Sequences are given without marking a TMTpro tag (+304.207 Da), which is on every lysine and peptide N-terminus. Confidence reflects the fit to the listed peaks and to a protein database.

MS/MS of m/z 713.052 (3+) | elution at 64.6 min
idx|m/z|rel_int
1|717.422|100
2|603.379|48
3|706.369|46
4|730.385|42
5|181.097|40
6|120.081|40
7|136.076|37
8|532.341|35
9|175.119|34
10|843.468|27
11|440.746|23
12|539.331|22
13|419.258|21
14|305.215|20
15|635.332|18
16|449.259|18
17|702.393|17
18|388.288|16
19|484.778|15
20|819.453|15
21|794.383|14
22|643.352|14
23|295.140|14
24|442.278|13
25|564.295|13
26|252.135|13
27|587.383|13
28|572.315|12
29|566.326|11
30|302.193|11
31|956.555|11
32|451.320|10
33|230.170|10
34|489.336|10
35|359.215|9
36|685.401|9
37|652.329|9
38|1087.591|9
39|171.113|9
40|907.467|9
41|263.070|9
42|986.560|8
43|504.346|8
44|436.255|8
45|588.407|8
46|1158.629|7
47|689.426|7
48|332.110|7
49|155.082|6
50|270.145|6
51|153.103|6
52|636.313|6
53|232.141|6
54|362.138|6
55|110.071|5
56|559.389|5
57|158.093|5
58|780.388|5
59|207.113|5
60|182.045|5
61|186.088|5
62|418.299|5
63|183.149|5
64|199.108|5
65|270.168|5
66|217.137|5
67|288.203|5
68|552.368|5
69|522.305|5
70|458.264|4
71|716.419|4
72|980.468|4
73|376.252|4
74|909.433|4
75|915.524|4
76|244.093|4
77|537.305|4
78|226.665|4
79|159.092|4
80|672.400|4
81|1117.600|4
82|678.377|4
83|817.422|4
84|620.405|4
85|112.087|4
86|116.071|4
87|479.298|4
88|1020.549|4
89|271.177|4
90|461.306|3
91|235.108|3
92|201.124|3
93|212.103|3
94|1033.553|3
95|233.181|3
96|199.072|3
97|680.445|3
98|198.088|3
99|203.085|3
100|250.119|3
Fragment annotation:
immonium R-NH3: 112.09
y1-NH3+: 158.09
y1+: 175.12
internal-PTA-H2O: 252.14
internal-PTA: 270.15
y2-NH3+: 271.18
y2+: 288.20
tag ion: 305.22
b1+: 419.26
a2+: 504.35
b2+: 532.34
y5-CH4SO+: 572.32
b3+: 603.38
y5+: 636.31
y6-CH4SO+: 643.35
a4+: 689.43
b4+: 717.42
y7-CH4SO+: 730.39
y7+: 794.38
y8-CH4SO+: 843.47
y8+: 907.47
b6+: 915.52
y9-CH4SO+: 956.56
b7+: 986.56
y9+: 1020.55
y10-CH4SO+: 1087.59
b8+: 1117.60
y11-CH4SO+: 1158.63
Top candidate: NIANPTAMLLSASNM(ox)LR
Confidence in the match: very strong, 99%
Alternatives: none close
Mods: oxidation on M15 | Theoretical neutral mass: 2136.1356 Da | Matched intensity: 42% | Bonds covered: 12 of 16 | From protein: Isocitrate dehydrogenase [NAD] subunit beta, mitochondrial (IDH3B, O43837) | Protein's organism: Homo sapiens | Order not shown by the fragments: P5-T6, S11-A12, S13-M15

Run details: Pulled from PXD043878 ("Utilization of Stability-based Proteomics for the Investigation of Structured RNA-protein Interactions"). Sample species: Homo sapiens. The sample: strain: LNCaP; material: nuclear lysate. The proteins had been digested by trypsin. Spectra from Orbitrap Exploris 480, fragmentation method HCD.